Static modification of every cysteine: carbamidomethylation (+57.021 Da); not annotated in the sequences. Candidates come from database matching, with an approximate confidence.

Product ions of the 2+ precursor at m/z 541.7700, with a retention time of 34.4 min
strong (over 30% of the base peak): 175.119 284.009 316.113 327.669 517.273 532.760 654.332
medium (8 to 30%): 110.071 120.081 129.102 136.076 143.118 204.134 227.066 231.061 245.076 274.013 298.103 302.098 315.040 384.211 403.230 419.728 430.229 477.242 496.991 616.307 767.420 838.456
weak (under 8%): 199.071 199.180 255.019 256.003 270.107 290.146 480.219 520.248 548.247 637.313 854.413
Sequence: EDALHNLDR
Assignment confidence: 90%
Mods: none | Theoretical neutral mass: 1081.5152 Da | Mass error: +9.4 ppm | Bond coverage: 8 of 8 | Protein: Serine/arginine-rich splicing factor 10 (SRSF10, O75494) | Residues: 65-73 | Organism: Homo sapiens | Residues the ladder does not order: none
Explained peaks: {"y1": 175.12, "y2": 290.15, "y3": 403.23, "y4": 517.27, "y5": 654.33, "y5^2+": 327.67, "y6": 767.42, "y6^2+": 384.21, "y7": 838.46, "y7^2+": 419.73, "y8^2+": 477.24, "b2": 245.08, "b3": 316.11, "y5-NH3": 637.31, "b2-H2O": 227.07, "b3-H2O": 298.10, "b5-H2O": 548.25, "prec-H2O^2+": 532.76, "int HNLD": 480.22, "immonium H": 110.07}

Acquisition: The sample was prepared from Homo sapiens. Peptide fragmentation: HCD.